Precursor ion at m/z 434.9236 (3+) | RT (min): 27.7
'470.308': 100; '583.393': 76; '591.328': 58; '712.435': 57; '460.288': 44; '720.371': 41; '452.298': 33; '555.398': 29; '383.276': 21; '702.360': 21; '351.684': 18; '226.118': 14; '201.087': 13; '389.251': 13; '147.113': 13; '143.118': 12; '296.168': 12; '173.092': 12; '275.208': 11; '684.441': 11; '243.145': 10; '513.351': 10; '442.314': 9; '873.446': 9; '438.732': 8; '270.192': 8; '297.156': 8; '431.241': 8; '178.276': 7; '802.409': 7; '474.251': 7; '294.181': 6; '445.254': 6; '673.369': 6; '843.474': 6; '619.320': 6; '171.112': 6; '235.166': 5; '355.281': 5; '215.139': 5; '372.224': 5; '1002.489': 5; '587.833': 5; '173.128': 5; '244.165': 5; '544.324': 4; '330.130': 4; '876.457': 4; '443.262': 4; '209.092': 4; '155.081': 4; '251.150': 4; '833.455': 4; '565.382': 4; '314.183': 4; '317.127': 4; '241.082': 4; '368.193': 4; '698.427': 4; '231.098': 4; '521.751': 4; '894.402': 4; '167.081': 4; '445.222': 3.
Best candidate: RLLSLEMANKK
Certainty: almost certain
Other contenders: -
Chemical formula: C56H103N17O16S | Theoretical neutral mass: 1301.7489 Da | Precursor mass error: +0.0 ppm | Intensity explained: 74% | Bond coverage: 9 of 10 | Organism: Homo sapiens | Neutral mass: 1301.749 Da
Peak labels: 470.31 (b4), 583.39 (b5), 591.33 (y5), 712.44 (b6), 460.29 (y4), 720.37 (y6), 452.30 (b4-H2O), 555.40 (a5), 383.28 (b3), 702.36 (y6-H2O), 351.68 (y6-H2O++), 389.25 (y3), 147.11 (y1), 296.17 (y5++), 275.21 (y2), 684.44 (a6), 243.15 (int(NK)), 442.31 (a4), 270.19 (b2), 843.47 (b7), 355.28 (a3), 372.22 (y3-NH3), 443.26 (y4-NH3), 833.46 (y7), 565.38 (b5-H2O), 314.18 (int(ANK)), 317.13 (int(MAN)), 445.22 (int(MANK))

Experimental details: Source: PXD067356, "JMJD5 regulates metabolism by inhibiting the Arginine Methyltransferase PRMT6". Species in the dataset: Homo sapiens and Mus musculus. Recorded for this sample: genotype: JMJD5 catalytically dead mutant. Digest: trypsin. Acquisition details: instrument Orbitrap Fusion Lumos, fragmentation HCD.